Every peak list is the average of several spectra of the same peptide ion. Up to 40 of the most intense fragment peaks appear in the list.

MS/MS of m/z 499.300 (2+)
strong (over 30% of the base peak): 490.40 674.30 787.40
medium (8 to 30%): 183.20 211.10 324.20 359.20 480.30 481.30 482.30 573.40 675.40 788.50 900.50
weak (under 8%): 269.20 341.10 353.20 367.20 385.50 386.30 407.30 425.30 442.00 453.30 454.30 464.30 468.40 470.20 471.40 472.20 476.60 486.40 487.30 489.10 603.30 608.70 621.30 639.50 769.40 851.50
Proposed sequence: PLLTTLPDK [firm, 99%]
Formula: C46H80N10O14
Calculated monoisotopic mass: 996.5855 Da
Explained intensity: 75%
Backbone bonds with an ion: 7 of 8
Protein's organism: Rattus norvegicus
Assigned peaks:
787.40: y7
490.40: precursor-H2O^2
674.30: y6
211.10: b2
788.50: y7+i
359.20: y3
183.20: a2
573.40: y5
324.20: b3
900.50: y8
675.40: y6+i
472.20: y4
639.50: b6
621.30: b6-H2O
425.30: b4
769.40: y7-H2O
454.30: y4-H2O
407.30: b4-H2O
851.50: b8
341.10: y3-H2O

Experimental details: In terms of species, the sample is from Rattus norvegicus. Fragmented by CID. Low-resolution MS/MS; allow 0.5 m/z on fragment masses.